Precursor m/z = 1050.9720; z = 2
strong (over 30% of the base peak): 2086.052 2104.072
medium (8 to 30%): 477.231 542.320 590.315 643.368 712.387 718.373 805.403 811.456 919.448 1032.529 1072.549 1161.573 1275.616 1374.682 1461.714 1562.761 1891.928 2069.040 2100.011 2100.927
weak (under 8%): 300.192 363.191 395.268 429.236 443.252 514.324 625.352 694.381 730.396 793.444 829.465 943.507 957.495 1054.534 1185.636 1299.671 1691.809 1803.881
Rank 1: MLEELQAETWYQGEMSR
Probability correct: 60%
Next best: another sequence or form (40%)
Neutral mass: 2099.929 Da
Labelled peaks: precursor = 2100.927

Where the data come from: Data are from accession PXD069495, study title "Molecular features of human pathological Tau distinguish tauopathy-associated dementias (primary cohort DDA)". The sample material stems from Homo sapiens. Conditions of this sample: material: cerebral cortex; clinical group: chronic traumatic encephalopathy; extract: sarkosyl-insoluble fraction. enzyme=trypsin. Mass spectrometer used: timsTOF Pro.